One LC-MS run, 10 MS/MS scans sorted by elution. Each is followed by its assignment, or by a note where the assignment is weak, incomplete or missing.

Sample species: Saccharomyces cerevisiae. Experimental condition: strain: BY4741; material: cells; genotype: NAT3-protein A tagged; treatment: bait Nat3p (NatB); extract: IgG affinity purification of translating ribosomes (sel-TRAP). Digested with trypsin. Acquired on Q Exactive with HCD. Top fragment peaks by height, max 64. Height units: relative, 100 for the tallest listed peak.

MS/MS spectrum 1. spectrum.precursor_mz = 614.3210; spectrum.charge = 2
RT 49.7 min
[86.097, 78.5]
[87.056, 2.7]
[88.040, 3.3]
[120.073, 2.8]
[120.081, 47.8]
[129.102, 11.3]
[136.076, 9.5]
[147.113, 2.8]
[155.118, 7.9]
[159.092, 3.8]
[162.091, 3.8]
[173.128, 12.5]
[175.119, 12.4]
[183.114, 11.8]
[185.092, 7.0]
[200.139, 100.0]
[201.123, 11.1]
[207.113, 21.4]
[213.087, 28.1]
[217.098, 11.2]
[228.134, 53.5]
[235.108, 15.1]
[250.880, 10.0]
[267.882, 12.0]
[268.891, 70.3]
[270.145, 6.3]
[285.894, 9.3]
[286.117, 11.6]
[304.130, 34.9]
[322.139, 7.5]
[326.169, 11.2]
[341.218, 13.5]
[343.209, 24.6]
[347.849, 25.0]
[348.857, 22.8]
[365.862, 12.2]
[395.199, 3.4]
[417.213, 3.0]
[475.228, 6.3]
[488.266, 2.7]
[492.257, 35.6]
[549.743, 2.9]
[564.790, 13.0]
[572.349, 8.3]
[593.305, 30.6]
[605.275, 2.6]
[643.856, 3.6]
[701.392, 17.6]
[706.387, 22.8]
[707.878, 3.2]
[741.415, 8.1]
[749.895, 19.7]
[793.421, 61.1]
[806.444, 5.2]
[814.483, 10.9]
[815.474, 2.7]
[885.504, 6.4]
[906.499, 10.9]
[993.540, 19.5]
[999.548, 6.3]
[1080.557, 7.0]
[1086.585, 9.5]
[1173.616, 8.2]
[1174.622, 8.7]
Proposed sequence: FSSLSLTPYGR
Confidence: 0.99
Species: Saccharomyces cerevisiae
Annotated peaks: immonium L/I (86.097), immonium F (120.081), immonium Y (136.076), internal SL-CO (173.128), y1+ (175.119), internal SL-H2O (183.114), internal SL (201.123), a2+ (207.113), b2-H2O+ (217.098), b2+ (235.108), b3-H2O+ (304.130), b3+ (322.139), y3+ (395.199), b4-H2O+ (417.213), y4-NH3+ (475.228), y9-H2O++ (488.266), y4+ (492.257), y5+ (593.305), y6+ (706.387), y7+ (793.421), y8+ (906.499), y9+ (993.540), y10+ (1080.557)

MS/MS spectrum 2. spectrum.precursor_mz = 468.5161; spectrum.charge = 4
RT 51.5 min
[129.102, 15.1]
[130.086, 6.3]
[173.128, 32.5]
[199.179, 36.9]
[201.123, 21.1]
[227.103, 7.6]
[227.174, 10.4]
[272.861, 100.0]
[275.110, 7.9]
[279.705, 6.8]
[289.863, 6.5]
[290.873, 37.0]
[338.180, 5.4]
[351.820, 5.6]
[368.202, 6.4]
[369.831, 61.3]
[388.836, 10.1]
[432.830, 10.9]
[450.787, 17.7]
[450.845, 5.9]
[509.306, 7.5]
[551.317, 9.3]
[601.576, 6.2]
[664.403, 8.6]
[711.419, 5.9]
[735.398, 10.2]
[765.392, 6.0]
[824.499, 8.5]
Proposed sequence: LLISHLFPTNPEFSKK
Confidence: 0.90
Species: Saccharomyces cerevisiae
Annotated peaks: y1-H2O+ (129.102), y1-NH3+ (130.086), a2+ (199.179), b2+ (227.174), y6++ (368.202), y4+ (509.306), y6+ (735.398), b7+ (824.499)

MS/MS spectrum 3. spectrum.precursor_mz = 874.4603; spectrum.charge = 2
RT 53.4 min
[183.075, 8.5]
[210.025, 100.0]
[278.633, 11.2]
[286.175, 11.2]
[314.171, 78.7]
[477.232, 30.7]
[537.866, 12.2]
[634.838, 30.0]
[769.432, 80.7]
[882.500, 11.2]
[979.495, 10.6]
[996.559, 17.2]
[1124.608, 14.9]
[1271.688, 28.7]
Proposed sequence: [+42.0106]-SALYFQNLPSRPANK
Confidence: 0.90
Species: Saccharomyces cerevisiae
Annotated peaks: b2-H2O+ (183.075), a3+ (286.175), b3+ (314.171), b4+ (477.232), y7+ (769.432), y8+ (882.500), b8+ (979.495), y9+ (996.559), y10+ (1124.608), y11+ (1271.688)

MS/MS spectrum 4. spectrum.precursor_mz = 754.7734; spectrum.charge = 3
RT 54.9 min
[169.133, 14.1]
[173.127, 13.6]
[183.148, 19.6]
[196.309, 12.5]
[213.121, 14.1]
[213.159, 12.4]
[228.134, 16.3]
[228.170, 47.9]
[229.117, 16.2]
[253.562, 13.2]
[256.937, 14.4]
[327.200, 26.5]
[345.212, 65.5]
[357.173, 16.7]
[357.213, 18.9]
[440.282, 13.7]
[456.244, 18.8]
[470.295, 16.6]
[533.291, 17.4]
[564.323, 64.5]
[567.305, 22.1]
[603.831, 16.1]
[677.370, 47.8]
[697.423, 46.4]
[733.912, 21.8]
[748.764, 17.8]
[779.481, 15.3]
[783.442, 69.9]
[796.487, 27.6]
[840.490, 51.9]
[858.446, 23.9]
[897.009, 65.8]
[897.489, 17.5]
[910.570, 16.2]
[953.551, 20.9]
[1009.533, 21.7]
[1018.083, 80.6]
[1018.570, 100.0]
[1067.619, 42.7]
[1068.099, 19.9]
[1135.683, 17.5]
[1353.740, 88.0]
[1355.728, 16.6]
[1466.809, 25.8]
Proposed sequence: KVELNIVLPELRPVETSPTK
Confidence: 0.99
Species: Saccharomyces cerevisiae
Annotated peaks: internal IV (213.159), internal LN (228.134), b2+ (228.170), internal VE (229.117), y3-H2O+ (327.200), y3+ (345.212), internal ELN (357.173), b3+ (357.213), internal LNIV (440.282), internal VELN (456.244), b4+ (470.295), y5+ (533.291), y10++ (564.323), b5-NH3+ (567.305), y12++ (677.370), b6+ (697.423), y13++ (733.912), precursor-H2O+++ (748.764), y14++ (783.442), b7+ (796.487), y8+ (858.446), y16++ (897.009), y17++ (953.551), y18++ (1018.083), y19++ (1067.619), b10+ (1135.683), y12+ (1353.740), y13+ (1466.809)

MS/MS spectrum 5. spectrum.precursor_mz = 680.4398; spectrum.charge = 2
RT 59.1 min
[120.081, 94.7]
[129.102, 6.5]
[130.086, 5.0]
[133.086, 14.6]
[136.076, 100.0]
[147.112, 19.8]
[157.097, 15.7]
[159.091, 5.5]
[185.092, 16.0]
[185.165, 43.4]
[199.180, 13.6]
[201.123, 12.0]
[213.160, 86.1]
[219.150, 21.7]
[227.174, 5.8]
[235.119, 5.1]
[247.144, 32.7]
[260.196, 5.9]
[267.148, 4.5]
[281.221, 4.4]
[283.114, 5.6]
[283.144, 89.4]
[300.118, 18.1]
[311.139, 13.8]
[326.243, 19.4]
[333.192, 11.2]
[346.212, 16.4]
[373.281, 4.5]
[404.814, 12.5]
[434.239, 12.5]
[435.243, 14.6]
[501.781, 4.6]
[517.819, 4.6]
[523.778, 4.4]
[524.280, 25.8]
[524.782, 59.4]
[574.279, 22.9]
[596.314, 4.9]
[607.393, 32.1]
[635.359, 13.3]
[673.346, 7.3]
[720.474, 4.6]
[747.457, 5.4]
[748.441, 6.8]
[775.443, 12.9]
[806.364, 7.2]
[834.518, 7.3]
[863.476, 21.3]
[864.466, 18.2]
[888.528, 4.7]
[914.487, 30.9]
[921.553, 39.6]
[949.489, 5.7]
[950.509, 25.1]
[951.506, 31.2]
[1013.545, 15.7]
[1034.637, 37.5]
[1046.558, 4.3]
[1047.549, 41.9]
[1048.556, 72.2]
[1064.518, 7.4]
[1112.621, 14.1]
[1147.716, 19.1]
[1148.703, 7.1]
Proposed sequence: VLILSNLPHILK
Confidence: 0.99
Species: Saccharomyces cerevisiae
Annotated peaks: y1-H2O+ (129.102), y1-NH3+ (130.086), y1+ (147.112), a2+ (185.165), b2+ (213.160), y2+ (260.196), b3+ (326.243), y3+ (373.281), y9++ (517.819), y5+ (607.393), y6+ (720.474), y7+ (834.518), y8+ (921.553), y9+ (1034.637), y10+ (1147.716)

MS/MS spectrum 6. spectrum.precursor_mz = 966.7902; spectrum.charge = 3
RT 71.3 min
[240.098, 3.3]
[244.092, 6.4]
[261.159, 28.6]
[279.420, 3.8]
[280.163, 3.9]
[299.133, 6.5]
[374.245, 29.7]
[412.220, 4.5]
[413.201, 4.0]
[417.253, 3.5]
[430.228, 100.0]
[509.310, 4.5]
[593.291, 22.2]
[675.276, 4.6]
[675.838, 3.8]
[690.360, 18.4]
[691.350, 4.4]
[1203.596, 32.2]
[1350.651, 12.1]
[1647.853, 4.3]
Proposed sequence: DQQSSFSSQQQPSIFPSLSEPFANNK
Confidence: 0.60
Annotated peaks: b2+ (244.092), y2+ (261.159), y11-H2O++ (593.291), b6-H2O+ (675.276), y12++ (675.838), y6+ (690.360), y11+ (1203.596), y12+ (1350.651), y15+ (1647.853)

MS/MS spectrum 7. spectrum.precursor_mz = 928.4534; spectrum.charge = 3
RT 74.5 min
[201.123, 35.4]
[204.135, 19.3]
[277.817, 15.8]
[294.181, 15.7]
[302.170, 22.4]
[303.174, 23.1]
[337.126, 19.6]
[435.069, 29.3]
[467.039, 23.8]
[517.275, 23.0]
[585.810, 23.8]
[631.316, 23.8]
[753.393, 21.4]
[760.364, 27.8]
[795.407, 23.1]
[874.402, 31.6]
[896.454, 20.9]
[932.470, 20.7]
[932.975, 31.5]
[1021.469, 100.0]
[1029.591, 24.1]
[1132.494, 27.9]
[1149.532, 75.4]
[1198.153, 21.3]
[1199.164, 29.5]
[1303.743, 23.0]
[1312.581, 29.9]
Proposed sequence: SITPPVTISNLSNFYQFNENINDR
Confidence: 0.90
Species: Saccharomyces cerevisiae
Annotated peaks: b2+ (201.123), internal PPV (294.181), b3+ (302.170), y4+ (517.275), y5+ (631.316), y6+ (760.364), y7+ (874.402), y8+ (1021.469), y9-NH3+ (1132.494), y9+ (1149.532), y10+ (1312.581)

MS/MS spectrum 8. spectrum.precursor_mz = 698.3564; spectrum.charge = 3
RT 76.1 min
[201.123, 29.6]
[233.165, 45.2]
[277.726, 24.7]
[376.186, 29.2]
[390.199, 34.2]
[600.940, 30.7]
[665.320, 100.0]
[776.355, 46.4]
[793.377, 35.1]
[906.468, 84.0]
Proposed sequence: FLDIENLNEVIQFQNEK
Confidence: 0.90
Species: Saccharomyces cerevisiae
Annotated peaks: a2+ (233.165), b3+ (376.186), y3+ (390.199), y5+ (665.320), y6-NH3+ (776.355), y6+ (793.377), y7+ (906.468)

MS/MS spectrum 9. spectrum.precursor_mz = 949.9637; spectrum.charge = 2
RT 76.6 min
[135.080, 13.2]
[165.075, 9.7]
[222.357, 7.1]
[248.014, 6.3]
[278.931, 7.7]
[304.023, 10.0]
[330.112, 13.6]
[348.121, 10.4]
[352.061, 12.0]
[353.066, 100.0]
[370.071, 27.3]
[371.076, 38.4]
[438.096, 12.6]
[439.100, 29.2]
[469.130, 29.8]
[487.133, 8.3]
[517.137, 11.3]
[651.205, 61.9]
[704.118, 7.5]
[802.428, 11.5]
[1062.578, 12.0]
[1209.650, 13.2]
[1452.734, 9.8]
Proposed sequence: MSEVGDAFIFGLQDELK
Confidence: 0.90
Species: Saccharomyces cerevisiae
Annotated peaks: b3-H2O+ (330.112), b3+ (348.121), y7+ (802.428), y9+ (1062.578), y10+ (1209.650), y13+ (1452.734)

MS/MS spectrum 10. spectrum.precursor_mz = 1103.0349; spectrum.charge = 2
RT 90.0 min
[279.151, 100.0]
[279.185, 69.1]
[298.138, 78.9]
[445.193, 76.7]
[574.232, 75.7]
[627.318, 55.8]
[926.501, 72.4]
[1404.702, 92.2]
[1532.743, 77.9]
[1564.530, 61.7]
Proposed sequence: DSLEEVQSEYVSVLSYMVK
Confidence: 0.90
Species: Saccharomyces cerevisiae
Annotated peaks: b3-H2O+ (298.138), b4+ (445.193), b5+ (574.232), y5+ (627.318), y8+ (926.501), y12+ (1404.702), y13+ (1532.743)